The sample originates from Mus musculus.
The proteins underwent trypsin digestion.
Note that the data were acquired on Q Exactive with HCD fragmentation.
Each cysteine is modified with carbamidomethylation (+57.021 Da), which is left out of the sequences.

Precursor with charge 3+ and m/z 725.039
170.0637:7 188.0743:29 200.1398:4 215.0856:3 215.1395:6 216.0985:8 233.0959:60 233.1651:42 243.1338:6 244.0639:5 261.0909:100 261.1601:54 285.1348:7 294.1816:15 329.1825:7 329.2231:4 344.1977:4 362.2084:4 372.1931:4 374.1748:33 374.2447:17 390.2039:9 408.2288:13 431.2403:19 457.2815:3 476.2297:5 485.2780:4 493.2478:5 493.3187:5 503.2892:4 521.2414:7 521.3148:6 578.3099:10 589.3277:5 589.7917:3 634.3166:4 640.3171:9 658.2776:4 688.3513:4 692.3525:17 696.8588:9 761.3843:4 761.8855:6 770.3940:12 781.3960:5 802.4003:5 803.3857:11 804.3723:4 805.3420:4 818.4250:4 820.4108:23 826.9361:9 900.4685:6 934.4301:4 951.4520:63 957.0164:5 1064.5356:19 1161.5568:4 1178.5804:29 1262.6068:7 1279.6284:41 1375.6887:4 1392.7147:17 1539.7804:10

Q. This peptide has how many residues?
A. 17 residues.

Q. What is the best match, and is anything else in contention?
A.
1. MELFLFLTNIMQNFHFK 0.99

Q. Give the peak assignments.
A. b2 (261.0909), y7 (951.4520), a2 (233.0959), int. LF (261.1601), int. LF-CO (233.1651), y10 (1279.6284), b3 (374.1748), y9 (1178.5804), y6 (820.4108), y3 (431.2403), y8 (1064.5356), y5 (692.3525), y11 (1392.7147), int. LFL (374.2447), y2 (294.1816), int. FLF (408.2288), y12++ (770.3940), y6-NH3 (803.3857), y4 (578.3099), y12 (1539.7804), y13++ (826.9361), y10++ (640.3171), int. ELF (390.2039), y11++ (696.8588), int. TN (216.0985), int. FH (285.1348), b4 (521.2414), y10-NH3 (1262.6068), int. LTN (329.1825), int. LFLF (521.3148), y12-NH3++ (761.8855), int. LT (215.1395), int. EL (243.1338), y14++ (900.4685), b6 (781.3960), a4 (493.2478), y7++ (476.2297), y15++ (957.0164), y9-NH3 (1161.5568), int. FLT-H2O (344.1977), int. ELF-H2O (372.1931), y7-NH3 (934.4301), int. ELFL (503.2892), y11-NH3++ (688.3513), int. FLT (362.2084), y11-NH3 (1375.6887), y12-H2O++ (761.3843), y13-NH3++ (818.4250), y9++ (589.7917)

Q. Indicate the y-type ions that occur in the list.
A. y2, y3, y4, y5, y6, y7, y8, y9, y10, y11, y12, y13, y14 and y15.

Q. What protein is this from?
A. Cytochrome P450 2A4 (Cyp2a4, P15392), residues 447 to 463 (not unique: other genes encoding it, 1).